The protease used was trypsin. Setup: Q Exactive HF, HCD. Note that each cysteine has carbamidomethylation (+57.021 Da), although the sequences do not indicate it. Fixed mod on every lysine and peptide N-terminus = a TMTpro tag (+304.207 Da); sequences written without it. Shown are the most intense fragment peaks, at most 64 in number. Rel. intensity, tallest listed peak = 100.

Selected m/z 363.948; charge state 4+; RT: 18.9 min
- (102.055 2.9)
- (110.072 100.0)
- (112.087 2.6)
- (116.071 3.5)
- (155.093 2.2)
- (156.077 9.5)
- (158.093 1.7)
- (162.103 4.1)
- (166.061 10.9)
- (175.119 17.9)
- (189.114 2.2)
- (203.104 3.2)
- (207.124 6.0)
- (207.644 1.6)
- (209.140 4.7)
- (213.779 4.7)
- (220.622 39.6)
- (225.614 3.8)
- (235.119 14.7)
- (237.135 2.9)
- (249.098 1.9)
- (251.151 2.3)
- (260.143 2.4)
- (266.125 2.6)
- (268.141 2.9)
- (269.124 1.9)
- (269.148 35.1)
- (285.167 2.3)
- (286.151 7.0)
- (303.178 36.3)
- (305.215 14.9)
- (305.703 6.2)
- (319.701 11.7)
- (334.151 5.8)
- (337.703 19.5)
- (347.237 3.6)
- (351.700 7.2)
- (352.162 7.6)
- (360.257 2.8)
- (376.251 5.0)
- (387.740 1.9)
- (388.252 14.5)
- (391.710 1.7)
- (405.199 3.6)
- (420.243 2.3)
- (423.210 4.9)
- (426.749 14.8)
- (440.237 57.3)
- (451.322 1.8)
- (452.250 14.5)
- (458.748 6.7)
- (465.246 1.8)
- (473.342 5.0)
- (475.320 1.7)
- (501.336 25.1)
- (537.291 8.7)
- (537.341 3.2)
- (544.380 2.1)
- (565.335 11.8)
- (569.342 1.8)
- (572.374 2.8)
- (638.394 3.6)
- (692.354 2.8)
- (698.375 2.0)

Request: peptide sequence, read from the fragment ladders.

The precursor ion at m/z 363.948 carries charge 4+, so its neutral mass is 1451.763 Da.

The y series goes from the C-terminus, and its starting value is water plus a proton (19.018):
y1 175.119: +156.101 = R
y2 303.178: +128.059 = Q
y3 440.237: +137.059 = H
y4 537.291: +97.054 = P
Last y -> MH+ (whole peptide): 915.48 = residues left unassigned

Beginning at a proton (1.007), read the b ions from the N-terminus:
b1 452.250: +451.243 = M(+15.99) with the terminal +304.21
b2 565.335: +113.085 = L/I

The complement of y 537.291 lies 351.15 from b 565.335: residues left unassigned

Putting the steps together: M(ox)L[gap 351.15]PHQR. This is not a full sequence. L stands for leucine or isoleucine, which have the same mass.

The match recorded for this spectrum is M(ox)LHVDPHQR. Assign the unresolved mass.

351.15 = HVD (calculated 351.154)
Calculated mass 1451.763 Da; observed 1451.763 Da.

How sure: 99%
Fragment annotation:
110.072  immonium H
112.087  immonium R-17
158.093  y1-17
175.119  y1
207.124  PH-28 internal
209.140  HV-28 internal
220.622  y3^2
235.119  PH internal
237.135  HV internal
251.151  LH internal
266.125  HQ internal
269.148  y4^2
285.167  y2-18
286.151  y2-17
303.178  y2
305.215  whole tag
351.700  b3^2
352.162  HVD internal
423.210  y3-17
440.237  y3
452.250  b1
458.748  b5^2
465.246  LHVD internal
501.336  b2-64
537.291  y4
537.341  a2
565.335  b2
638.394  b3-64